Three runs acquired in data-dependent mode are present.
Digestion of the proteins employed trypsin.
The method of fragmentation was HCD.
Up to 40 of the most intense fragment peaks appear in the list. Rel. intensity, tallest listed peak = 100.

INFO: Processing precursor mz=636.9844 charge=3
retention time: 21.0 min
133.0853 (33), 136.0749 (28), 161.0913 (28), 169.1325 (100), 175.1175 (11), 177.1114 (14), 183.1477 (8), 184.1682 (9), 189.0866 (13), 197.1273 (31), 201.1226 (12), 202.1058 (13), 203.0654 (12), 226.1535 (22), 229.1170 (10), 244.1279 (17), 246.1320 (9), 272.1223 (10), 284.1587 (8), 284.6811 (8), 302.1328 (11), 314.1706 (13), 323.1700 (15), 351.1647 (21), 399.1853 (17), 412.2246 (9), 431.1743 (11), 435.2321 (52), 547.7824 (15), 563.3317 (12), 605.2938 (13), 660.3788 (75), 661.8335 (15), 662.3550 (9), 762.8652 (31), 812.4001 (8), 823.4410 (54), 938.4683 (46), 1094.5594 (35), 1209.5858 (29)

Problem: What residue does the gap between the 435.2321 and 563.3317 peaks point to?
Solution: Taking the difference yields 128.0996, in agreement with lysine (K), residue mass 128.0950.

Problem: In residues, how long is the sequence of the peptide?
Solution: It has 17 residues.

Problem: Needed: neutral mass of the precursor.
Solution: M = (m/z − 1.00728) × 3 = 1907.931 Da.

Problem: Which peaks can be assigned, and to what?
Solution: 175.1175 is y1; 435.2321 is y3; 563.3317 is y4; 660.3788 is y5; 823.4410 is y6; 412.2246 is y6 2+; 938.4683 is y7; 1094.5594 is y9; 547.7824 is y9 2+; 1209.5858 is y10; 605.2938 is y10 2+; 661.8335 is y11 2+; 762.8652 is y13 2+; 812.4001 is y14 2+; 189.0866 is b2; 161.0913 is a2; 169.1325 is PV-CO internal; 197.1273 is PV internal; 201.1226 is DL-CO internal; 203.0654 is SD internal; 226.1535 is PK internal; 229.1170 is DL internal; 272.1223 is DGV internal; 284.1587 is SPV internal; 302.1328 is VSD internal; 399.1853 is PVSD internal; 431.1743 is SDLD internal; 136.0749 is imm. Y

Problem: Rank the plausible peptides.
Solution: TSPVSDLDGVDYPKPYR, probability 0.99

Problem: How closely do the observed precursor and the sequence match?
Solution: The deviation from the calculated m/z of 636.9828 is +2.5 ppm.